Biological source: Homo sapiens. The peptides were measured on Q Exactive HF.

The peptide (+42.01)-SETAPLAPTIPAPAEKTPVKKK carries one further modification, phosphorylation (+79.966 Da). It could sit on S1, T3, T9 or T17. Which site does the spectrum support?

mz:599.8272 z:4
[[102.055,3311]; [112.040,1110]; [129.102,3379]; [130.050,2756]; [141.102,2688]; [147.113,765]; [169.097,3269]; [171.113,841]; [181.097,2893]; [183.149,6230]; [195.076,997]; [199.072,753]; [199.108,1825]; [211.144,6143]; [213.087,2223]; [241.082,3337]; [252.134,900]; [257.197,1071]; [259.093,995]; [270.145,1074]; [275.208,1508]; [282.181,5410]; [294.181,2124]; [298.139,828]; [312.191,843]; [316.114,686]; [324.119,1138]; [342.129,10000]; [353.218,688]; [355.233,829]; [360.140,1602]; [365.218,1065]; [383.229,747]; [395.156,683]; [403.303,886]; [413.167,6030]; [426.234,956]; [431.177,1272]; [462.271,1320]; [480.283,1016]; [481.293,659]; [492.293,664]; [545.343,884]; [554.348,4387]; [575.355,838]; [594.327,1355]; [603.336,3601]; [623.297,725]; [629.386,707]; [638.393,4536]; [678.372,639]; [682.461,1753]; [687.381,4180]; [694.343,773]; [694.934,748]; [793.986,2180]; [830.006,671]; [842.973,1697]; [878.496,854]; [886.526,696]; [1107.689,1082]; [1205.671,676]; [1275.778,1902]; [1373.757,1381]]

Checked against y10 2+ at 603.336, y12 2+ at 687.381 and y12 at 1373.757: T17 fits, no fit for T9. The modification must be on T17, not on T3, to fit y10 2+ at 603.336, y12 2+ at 687.381 and y15 2+ at 842.973. Judged by b1 at 130.050, y10 2+ at 603.336 and y12 2+ at 687.381, the fit is to T17 and not to S1. The modification is placed on T17, which gives (+42.01)-SETAPLAPTIPAPAEKT(+79.97)PVKKK.

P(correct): 0.99
Explained peaks:
- 342.129: b3-H2O
- 183.149: internal PL-CO
- 211.144: internal PL
- 413.167: b4-H2O
- 282.181: internal APL
- 638.393: y12-H3PO4 2+
- 554.348: y10-H3PO4 2+
- 687.381: y12 2+
- 603.336: y10 2+
- 129.102: y1-H2O
- 241.082: b2-H2O
- 102.055: a1
- 169.097: internal AP
- 181.097: internal PT-H2O
- 130.050: b1
- 141.102: internal AP-CO
- 793.986: y15-H3PO4 2+
- 294.181: internal PTI-H2O
- 1275.778: y12-H3PO4
- 199.108: internal PT
- 682.461: y6-H3PO4
- 842.973: y15 2+
- 360.140: b3
- 275.208: y2
- 1373.757: y12
- 594.327: y10-H2O 2+
- 431.177: b4
- 1107.689: y10-H3PO4
- 270.145: internal TAP
- 257.197: y2-H2O
- 480.283: internal PLAPT
- 259.093: b2
- 426.234: y11 3+
- 252.134: internal TAP-H2O
- 403.303: y3
- 878.496: y16 2+
- 312.191: internal PTI
- 171.113: internal PT-CO
- 298.139: internal PAE
- 694.343: b7-H2O
- 147.113: y1
- 694.934: y13-H3PO4 2+
- 383.229: internal TAPL
- 623.297: b6-H2O
- 353.218: internal APLA
- 1205.671: y10
- 481.293: internal PLAPT 13C
- 678.372: y12-H2O 2+